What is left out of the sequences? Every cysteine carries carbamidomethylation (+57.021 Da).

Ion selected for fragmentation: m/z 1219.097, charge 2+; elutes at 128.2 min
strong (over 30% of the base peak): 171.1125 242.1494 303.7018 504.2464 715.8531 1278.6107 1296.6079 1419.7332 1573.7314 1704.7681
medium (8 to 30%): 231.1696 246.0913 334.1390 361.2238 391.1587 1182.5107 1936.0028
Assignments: b2 (171.11); y2 (231.17); b3 (242.15); int. AFD (334.14); int. GAFD (391.16); b5 (504.25)
Peptide: LGAFDPGYINLHGNESLYNMLV (60%)
Measured neutral mass: 2436.179 Da

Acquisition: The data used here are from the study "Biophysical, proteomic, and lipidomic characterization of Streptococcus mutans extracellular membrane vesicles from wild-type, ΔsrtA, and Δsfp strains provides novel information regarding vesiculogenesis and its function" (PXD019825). This sample is of Streptococcus mutans serotype C origin. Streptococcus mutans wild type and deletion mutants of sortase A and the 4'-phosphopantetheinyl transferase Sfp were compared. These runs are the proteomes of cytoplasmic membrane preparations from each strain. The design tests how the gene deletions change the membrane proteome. Sample details: material: cytoplasmic membrane; medium: Terleckyj defined medium; genotype: srtA deletion. The protease here was trypsin. Instrument | Q Exactive HF.